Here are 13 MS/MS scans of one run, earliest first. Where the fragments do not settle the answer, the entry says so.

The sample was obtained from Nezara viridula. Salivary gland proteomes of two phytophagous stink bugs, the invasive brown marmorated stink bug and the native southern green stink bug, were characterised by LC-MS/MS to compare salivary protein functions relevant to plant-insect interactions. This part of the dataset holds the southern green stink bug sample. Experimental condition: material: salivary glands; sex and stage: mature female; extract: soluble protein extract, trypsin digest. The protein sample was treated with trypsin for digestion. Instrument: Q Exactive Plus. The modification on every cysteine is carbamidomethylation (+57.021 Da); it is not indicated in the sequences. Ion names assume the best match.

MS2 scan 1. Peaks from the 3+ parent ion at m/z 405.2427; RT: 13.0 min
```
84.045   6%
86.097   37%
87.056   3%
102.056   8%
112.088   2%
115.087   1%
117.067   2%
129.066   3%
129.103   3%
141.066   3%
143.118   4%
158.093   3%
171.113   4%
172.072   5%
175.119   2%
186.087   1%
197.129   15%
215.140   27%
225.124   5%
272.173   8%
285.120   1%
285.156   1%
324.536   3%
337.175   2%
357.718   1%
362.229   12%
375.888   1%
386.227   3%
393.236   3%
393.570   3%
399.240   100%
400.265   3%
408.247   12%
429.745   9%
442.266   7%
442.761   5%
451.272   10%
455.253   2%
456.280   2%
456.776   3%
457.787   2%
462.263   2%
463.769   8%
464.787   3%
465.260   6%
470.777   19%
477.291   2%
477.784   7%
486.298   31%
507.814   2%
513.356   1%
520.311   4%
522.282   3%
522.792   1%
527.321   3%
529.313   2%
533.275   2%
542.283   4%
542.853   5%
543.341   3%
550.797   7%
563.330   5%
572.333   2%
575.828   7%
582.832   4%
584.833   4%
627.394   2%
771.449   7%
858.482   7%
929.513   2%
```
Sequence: unidentified
Neutral mass: 1212.706 Da
Some peaks fit a peptide that may have been co-isolated: LGNASGSNLKPR (3+), giving b2 171.11, y1 175.12, y2 272.17, b3 285.16, y3 400.27, y5 627.39, y7 771.45, y8 858.48, y9 929.51

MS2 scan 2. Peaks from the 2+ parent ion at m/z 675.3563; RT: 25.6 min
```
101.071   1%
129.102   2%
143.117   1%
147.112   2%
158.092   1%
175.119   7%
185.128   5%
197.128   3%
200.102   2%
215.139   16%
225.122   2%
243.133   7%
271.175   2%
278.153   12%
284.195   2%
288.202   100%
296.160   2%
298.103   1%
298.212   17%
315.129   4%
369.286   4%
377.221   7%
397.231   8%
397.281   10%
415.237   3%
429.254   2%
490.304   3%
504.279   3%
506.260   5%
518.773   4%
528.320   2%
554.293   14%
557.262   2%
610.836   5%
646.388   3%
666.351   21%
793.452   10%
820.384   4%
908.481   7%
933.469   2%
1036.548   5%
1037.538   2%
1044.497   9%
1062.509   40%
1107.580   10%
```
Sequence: no confident match
Neutral mass: 1348.698 Da

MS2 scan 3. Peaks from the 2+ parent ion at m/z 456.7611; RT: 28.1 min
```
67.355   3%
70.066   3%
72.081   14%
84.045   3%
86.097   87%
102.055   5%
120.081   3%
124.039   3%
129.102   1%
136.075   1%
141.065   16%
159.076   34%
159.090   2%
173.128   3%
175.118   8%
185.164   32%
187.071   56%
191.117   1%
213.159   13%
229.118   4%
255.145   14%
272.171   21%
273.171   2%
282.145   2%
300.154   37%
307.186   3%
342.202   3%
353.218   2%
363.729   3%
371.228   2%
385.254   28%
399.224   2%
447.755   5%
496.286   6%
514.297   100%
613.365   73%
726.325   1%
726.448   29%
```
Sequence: no reliable match
Neutral mass: 911.508 Da

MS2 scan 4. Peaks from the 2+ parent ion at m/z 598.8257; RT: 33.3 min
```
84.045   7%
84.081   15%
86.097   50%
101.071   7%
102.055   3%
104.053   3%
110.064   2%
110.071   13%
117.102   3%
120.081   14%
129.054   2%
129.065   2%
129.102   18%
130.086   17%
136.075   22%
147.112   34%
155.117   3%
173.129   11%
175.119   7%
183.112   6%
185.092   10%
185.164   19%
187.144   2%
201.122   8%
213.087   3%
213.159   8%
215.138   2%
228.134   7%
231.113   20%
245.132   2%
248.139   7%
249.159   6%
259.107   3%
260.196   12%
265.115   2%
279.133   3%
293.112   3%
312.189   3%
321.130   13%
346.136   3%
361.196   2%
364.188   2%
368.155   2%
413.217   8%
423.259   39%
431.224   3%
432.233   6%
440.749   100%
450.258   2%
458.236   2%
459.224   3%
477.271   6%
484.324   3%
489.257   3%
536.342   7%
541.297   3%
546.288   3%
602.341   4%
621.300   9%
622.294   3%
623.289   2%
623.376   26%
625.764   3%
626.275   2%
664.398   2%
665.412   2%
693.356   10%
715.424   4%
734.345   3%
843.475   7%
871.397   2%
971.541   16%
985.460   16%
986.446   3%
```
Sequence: no peptide assigned
Neutral mass: 1195.637 Da

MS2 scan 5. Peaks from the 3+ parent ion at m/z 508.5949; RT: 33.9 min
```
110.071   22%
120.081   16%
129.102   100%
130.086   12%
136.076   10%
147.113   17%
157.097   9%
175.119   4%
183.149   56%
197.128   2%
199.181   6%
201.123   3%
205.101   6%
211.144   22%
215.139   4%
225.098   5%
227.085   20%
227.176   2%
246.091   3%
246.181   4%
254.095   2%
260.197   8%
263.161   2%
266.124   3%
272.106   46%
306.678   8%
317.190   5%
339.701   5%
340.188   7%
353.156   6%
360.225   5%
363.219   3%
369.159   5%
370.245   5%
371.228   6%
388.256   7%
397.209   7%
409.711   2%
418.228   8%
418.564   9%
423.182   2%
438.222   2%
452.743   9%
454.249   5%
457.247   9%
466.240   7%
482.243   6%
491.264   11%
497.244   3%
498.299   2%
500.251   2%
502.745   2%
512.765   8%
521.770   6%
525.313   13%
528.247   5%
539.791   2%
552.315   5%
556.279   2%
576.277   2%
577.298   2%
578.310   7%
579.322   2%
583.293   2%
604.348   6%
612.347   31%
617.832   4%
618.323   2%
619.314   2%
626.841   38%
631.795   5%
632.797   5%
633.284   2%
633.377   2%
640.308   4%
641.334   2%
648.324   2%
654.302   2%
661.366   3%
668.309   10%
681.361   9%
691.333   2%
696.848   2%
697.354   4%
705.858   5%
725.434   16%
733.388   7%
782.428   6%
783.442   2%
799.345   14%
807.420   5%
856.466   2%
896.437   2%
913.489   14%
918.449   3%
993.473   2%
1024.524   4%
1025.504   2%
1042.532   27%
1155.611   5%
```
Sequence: unidentified
Neutral mass: 1522.763 Da
Some peaks fit a peptide that may have been co-isolated: LLRDYQELMNVK (3+), giving y1 147.11, b2 227.18, y2 246.18, y3 360.23, y4 491.26, y5 604.35, b5 661.37, y6 733.39

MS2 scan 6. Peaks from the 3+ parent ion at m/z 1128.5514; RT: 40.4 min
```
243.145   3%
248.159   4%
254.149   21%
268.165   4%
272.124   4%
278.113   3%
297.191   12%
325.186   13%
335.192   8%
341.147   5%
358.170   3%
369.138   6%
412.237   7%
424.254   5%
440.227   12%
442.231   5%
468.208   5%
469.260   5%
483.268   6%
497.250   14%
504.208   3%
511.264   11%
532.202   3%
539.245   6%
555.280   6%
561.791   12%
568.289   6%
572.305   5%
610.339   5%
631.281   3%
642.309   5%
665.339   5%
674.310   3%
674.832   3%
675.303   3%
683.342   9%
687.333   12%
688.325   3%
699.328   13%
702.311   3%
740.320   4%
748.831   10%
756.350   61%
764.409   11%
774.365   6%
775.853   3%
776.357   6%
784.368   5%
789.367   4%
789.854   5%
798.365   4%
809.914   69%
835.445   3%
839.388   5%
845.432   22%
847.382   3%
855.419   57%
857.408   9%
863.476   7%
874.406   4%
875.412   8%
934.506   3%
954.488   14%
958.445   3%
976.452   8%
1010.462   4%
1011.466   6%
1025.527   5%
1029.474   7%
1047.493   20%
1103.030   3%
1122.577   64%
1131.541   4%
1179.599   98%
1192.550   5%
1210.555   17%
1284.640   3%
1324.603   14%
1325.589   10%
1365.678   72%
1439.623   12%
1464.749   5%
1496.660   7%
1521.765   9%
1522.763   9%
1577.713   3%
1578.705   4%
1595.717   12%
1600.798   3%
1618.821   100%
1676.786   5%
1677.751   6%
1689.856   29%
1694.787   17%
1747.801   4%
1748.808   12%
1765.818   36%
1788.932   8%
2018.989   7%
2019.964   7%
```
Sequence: not identified
Neutral mass: 3382.632 Da
Some peaks fit a peptide that may have been co-isolated: SLNKEDSTTAYNNGVVAPGVWGPAVVGGSGYSTK (3+), giving y2 248.16, y3 335.19, y5 555.28, b5 572.31, y6 642.31, b6 687.33, y7 699.33, y8 756.35, b7 774.37, y9 855.42, b8 875.41, y10 954.49, b9 976.45, y11 1025.53, b10 1047.49, y12 1122.58, y13 1179.60, b11 1210.56, b12 1324.60, y14 1365.68, y15 1464.75, y16 1521.77, y17 1618.82, y18 1689.86, y19 1788.93

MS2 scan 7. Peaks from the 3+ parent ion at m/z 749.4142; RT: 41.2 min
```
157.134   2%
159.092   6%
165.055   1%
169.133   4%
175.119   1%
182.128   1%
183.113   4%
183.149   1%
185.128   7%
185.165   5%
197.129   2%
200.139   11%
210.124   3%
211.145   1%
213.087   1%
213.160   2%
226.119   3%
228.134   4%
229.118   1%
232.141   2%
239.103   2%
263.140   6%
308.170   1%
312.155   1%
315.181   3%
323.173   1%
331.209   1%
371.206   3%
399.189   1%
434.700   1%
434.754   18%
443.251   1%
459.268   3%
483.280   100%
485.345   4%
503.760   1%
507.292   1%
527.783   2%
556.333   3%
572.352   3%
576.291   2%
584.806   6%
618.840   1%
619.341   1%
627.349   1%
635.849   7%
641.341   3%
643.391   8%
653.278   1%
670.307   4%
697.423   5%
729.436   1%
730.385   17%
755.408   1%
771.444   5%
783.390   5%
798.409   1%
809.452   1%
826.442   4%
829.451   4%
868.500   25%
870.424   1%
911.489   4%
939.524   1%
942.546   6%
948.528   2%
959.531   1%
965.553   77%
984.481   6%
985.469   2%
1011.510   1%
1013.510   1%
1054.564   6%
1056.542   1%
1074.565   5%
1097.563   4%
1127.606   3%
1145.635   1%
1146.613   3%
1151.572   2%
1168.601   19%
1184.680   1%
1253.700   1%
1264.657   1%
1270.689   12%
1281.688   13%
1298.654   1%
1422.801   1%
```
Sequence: no confident match
Neutral mass: 2245.221 Da
Some peaks fit a peptide that may have been co-isolated: LTVEILVPSSQVGR (2+), giving y1 175.12, y2 232.14, y3 331.21, b4 443.25, y4 459.27, b5 556.33, y7 730.39, y8 829.45

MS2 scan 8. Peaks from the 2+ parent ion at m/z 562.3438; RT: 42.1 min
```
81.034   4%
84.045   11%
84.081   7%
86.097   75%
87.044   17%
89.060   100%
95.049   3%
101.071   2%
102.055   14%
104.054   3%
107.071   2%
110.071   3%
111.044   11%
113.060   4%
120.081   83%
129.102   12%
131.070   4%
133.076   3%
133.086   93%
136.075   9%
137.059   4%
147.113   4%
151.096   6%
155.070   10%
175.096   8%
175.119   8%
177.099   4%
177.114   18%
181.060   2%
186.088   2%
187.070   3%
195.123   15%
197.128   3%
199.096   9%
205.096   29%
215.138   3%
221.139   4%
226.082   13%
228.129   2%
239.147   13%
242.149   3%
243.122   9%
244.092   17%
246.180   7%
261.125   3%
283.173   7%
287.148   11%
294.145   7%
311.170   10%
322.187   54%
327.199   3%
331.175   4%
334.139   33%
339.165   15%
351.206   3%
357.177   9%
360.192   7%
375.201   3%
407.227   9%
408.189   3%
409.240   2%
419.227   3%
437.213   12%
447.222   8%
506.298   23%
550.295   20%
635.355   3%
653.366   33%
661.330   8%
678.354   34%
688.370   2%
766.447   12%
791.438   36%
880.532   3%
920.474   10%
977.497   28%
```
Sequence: not identified
Neutral mass: 1122.673 Da
Some peaks fit a peptide that may have been co-isolated: FGELQLDFR (2+), giving y1 175.12, b2 205.10, y2 322.19, b3 334.14, y3 437.21, b4 447.22, y4 550.30, y5 678.35, b6 688.37, y6 791.44

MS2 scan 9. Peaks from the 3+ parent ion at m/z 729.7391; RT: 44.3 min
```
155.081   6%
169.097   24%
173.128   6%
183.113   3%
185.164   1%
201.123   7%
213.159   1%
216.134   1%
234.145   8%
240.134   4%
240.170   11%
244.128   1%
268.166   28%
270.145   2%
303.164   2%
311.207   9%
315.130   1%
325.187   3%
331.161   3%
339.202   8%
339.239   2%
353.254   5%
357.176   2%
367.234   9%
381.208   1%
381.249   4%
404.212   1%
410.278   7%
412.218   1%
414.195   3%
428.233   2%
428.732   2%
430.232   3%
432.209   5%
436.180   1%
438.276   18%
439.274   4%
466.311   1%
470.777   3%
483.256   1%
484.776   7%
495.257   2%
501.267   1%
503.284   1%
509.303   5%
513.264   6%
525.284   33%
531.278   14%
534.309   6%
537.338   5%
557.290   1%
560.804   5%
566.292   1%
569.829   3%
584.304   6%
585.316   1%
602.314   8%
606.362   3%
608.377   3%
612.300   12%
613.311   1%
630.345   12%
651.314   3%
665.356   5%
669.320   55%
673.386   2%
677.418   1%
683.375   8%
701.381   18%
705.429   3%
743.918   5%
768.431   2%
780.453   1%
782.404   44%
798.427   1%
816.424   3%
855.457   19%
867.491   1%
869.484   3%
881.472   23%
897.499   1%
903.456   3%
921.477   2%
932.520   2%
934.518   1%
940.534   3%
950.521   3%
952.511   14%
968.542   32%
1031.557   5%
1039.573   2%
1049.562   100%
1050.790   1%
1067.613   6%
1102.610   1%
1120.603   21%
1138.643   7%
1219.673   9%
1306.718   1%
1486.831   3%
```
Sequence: unidentified
Neutral mass: 2186.195 Da

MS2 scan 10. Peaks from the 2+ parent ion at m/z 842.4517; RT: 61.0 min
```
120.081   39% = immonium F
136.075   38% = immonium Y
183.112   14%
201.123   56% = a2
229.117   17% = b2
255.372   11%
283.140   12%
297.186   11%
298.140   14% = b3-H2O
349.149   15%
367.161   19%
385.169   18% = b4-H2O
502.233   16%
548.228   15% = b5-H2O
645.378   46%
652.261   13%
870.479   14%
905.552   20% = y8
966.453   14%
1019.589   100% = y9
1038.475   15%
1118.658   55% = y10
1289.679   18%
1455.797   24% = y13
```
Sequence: EVSSYVNFINSLLAK
Reliability: fairly confident, 90%
Precursor error: +0.5 ppm | Cleavages seen: 4 of 14 | Neutral mass: 1682.889 Da | Residues whose order the peaks leave open: E1-V2, S3-Y5, F8-K15

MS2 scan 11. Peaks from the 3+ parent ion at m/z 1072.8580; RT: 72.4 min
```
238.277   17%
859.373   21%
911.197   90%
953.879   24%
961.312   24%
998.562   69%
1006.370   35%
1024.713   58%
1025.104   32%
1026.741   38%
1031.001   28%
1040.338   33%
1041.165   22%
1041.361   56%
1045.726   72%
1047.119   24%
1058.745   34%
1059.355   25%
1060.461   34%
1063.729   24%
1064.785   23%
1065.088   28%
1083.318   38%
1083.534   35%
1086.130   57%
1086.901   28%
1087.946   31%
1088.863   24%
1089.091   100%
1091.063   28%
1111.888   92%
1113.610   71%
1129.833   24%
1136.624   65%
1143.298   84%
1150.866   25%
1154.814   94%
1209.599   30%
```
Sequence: none found
Neutral mass: 3215.552 Da

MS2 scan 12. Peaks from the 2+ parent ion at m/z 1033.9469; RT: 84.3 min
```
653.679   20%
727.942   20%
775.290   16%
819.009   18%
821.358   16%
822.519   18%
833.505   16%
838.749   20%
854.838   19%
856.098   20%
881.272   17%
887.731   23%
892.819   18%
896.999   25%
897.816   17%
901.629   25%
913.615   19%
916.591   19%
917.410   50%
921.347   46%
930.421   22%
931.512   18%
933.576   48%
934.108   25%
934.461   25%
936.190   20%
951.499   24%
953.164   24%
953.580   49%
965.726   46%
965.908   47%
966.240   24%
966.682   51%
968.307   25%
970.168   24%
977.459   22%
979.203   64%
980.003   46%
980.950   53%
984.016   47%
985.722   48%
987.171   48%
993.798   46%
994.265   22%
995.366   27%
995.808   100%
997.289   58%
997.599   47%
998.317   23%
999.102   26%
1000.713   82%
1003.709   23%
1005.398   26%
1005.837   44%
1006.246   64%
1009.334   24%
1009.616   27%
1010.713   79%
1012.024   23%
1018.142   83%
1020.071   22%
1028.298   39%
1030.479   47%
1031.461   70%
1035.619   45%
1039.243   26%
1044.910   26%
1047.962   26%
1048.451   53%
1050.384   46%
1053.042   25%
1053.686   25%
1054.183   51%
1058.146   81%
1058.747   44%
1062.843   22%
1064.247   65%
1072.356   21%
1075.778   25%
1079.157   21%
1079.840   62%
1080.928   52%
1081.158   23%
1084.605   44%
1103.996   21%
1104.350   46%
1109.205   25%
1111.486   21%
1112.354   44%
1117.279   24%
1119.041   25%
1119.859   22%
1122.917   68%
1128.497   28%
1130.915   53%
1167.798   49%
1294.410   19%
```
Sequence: unknown
Neutral mass: 2065.879 Da

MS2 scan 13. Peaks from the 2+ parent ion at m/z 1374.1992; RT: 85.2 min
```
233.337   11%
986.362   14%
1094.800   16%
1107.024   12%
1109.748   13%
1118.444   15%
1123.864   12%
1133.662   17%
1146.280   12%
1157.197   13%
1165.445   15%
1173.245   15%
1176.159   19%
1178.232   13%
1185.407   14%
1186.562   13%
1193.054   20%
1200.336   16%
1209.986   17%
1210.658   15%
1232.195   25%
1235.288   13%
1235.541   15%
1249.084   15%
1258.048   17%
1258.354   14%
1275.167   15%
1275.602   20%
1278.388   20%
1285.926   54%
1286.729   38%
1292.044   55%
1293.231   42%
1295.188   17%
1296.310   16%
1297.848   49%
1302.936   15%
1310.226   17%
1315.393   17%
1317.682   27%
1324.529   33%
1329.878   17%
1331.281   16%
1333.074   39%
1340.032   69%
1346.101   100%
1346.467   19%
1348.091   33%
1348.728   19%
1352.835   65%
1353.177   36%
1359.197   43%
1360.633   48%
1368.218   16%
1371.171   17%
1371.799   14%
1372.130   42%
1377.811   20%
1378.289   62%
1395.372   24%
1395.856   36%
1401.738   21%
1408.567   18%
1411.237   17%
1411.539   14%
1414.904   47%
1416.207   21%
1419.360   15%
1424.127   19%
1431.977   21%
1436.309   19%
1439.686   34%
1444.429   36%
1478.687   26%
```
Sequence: unknown
Neutral mass: 2746.384 Da